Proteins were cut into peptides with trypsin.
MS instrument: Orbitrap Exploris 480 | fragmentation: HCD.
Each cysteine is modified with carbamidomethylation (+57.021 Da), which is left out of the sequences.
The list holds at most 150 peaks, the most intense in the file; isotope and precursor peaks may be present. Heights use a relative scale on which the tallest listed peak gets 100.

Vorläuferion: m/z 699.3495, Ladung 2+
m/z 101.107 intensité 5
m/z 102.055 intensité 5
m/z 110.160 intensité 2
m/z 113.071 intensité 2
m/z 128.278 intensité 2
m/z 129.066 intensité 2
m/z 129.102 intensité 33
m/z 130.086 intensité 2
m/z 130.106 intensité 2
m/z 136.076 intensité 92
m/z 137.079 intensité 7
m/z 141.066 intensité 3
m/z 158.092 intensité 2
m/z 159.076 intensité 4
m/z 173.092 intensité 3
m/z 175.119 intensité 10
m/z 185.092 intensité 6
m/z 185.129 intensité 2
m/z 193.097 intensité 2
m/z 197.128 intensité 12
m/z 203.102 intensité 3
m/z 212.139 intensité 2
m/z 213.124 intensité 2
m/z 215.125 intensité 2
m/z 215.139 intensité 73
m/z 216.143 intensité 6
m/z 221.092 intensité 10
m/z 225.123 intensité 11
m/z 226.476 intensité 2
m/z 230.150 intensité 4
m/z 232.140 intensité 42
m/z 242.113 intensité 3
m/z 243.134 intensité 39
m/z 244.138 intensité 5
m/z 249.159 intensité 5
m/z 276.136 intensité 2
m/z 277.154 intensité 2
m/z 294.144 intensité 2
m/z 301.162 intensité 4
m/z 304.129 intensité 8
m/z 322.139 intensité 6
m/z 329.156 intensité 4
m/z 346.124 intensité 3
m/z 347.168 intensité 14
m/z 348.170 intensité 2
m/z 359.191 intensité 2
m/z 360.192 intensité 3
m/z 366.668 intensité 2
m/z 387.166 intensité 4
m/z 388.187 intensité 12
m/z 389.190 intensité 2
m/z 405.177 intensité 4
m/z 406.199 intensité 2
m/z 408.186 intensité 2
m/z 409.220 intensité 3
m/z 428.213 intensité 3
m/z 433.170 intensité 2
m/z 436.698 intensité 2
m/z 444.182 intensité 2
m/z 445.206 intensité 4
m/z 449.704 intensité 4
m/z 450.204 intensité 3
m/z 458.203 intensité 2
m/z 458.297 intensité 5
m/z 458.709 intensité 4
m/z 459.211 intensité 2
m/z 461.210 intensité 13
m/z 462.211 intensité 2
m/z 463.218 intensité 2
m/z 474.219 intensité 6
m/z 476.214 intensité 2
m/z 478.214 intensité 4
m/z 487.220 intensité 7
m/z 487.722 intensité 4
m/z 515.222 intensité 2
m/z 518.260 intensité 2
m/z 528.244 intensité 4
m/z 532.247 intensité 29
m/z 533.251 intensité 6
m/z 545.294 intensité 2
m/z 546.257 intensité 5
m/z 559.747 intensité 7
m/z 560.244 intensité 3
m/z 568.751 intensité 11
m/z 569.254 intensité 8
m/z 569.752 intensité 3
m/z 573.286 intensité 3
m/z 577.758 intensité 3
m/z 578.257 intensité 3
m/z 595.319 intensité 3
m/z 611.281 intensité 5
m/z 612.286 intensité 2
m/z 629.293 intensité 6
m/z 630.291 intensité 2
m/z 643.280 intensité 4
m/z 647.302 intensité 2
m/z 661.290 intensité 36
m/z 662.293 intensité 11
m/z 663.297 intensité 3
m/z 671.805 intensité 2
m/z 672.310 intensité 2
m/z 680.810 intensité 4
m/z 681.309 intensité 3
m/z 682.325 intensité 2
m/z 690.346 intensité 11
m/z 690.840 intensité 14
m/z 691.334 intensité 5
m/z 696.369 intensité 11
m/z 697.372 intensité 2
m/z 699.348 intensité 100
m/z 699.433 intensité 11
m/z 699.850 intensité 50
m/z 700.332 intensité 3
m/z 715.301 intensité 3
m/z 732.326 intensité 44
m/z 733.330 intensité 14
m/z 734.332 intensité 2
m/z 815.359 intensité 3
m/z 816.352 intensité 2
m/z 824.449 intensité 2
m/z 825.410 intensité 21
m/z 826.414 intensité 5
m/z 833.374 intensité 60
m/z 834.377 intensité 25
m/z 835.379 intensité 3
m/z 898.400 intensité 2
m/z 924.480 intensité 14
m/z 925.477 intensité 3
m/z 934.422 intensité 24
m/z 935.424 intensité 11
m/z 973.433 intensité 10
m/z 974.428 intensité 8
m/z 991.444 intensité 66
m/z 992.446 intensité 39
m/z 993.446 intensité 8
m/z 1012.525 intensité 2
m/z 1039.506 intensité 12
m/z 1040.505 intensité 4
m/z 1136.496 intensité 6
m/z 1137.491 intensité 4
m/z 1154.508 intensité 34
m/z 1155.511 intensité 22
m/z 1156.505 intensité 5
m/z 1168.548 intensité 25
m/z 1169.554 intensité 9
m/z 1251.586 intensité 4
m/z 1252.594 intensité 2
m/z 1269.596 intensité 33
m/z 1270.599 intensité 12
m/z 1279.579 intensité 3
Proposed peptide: KTEDVETSVYAR
Reliability: very strong
PTMs: none
Formula: C59H96N16O23
Bond coverage: 9 of 11
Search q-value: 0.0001
Taxon: Streptomyces albidoflavus
Measured neutral mass: 1396.684 Da
Stretches of unproven order: S8-V9, Y10-A11
Peak identities:
ion	m/z
y1 +R	175.119
y3 +YA	409.220
y5 +SV	595.319
y6 +T	696.369
y7 +E	825.410
y8 +V	924.480
y9 +D	1039.506
y10 +E	1168.548
y11 +T	1269.596
b2 +KT	230.150
b3 +E	359.191
b4 +D	474.219
b5 +V	573.286
y1-NH3	158.092
y11-H2O	1251.586
b2-H2O	212.139
b2-NH3	213.124
a1	101.107
a5	545.294
precursor-H2O++	690.346
precursor-NH3++	690.840
precursor++	699.348
internal TED	346.124
immonium E	102.055
immonium Y	136.076
immonium Y isotope	137.079
y6 isotope	697.372
precursor++ isotope	699.850
y7 isotope	826.414
y8 isotope	925.477
y9 isotope	1040.505
y10 isotope	1169.554
y11-H2O isotope	1252.594
y11 isotope	1270.599